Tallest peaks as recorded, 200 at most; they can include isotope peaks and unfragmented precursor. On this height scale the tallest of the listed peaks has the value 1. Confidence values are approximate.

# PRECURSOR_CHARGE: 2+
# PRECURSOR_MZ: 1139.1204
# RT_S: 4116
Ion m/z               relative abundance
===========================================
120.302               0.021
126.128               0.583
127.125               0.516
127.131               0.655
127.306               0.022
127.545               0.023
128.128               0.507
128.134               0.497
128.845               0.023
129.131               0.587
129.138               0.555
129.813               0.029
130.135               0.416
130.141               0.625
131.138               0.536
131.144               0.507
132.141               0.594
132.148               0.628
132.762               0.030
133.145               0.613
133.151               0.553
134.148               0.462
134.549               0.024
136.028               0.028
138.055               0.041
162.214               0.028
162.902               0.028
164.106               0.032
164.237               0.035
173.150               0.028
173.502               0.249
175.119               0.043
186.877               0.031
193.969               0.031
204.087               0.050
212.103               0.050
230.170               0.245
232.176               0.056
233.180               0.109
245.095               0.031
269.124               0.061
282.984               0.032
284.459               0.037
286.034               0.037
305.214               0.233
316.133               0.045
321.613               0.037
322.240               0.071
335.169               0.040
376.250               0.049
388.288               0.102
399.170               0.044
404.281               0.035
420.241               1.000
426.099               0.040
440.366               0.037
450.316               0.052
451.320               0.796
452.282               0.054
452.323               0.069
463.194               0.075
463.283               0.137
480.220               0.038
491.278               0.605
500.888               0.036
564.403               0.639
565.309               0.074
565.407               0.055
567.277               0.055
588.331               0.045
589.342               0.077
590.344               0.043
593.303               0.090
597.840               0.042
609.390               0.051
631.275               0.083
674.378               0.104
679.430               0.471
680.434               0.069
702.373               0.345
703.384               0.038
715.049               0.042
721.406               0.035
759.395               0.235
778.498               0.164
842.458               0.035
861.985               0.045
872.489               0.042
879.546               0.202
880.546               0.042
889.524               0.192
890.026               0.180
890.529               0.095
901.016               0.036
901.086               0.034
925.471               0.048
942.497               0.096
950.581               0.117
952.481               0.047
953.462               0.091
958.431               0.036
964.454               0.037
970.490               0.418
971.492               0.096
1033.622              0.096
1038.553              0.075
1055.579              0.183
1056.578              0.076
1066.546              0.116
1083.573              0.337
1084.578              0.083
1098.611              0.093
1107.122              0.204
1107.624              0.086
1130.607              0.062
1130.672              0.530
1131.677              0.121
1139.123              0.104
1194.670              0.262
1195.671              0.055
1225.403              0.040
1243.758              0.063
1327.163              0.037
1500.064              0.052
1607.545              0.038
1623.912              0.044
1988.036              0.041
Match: [TMTpro]-DAPNGPNLPM[Oxidation]ATVDIK[TMTpro]
Estimated probability: 0.99
PTMs: a TMTpro tag on the N-terminus, oxidation on M10 and a TMTpro tag on K16
Molecular formula: C87[13C]14H167N21[15N]4O31S
Monoisotopic mass: 2276.2332 Da
Error: -3.0 ppm
Cleavages seen: 13 of 15
Order taken from the database: P6-N7, P9-M10
Assigned peaks: 451.320 y1 +K[TMTpro], 564.403 y2 +I, 679.430 y3 +D, 778.498 y4 +V, 879.546 y5 +T, 950.581 y6 +A, 1194.670 y8 +PM[Oxidation], 597.840 y8 2+, 420.241 b1 +[TMTpro]-D, 491.278 b2 +A, 588.331 b3 +P, 702.373 b4 +N, 759.395 b5 +G, 970.490 b7 +PN, 1083.573 b8 +L, 1033.622 y7-CH4SO, 1130.672 y8-CH4SO, 1243.758 y9-CH4SO, 952.481 b7-H2O, 953.462 b7-NH3, 1066.546 b8-NH3, 463.283 a2, 674.378 a4, 942.497 a7, 1055.579 a8, 1107.122 prec-CH4SO 2+, 1130.607 prec-NH3 2+, 1139.123 prec 2+, 212.103 int(PN), 245.095 int(PM[Oxidation]), 269.124 int(PNG), 316.133 int(PM[Oxidation]A), 480.220 int(PNGPN), 593.303 int(PNGPNL), 631.275 int(PM[Oxidation]ATVD), 305.214 whole tag, 126.128 reporter, 127.125 reporter, 127.131 reporter, 128.128 reporter, 128.134 reporter, 129.131 reporter, 129.138 reporter, 130.135 reporter, 130.141 reporter, 131.138 reporter, 131.144 reporter, 132.141 reporter, 132.148 reporter, 133.145 reporter, 133.151 reporter, 134.148 reporter, 452.323 y1 isotope, 565.407 y2 isotope, 680.434 y3 isotope, 880.546 y5 isotope, 971.492 b7 isotope, 1056.578 a8 isotope, 1084.578 b8 isotope, 1107.624 prec-CH4SO 2+ isotope, 1131.677 y8-CH4SO isotope, 1195.671 y8 isotope

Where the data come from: Biological source: Rattus norvegicus. Experimental condition: material: whole brain. Proteolysis: trypsin. Fragmentation: HCD; instrument: Orbitrap Fusion.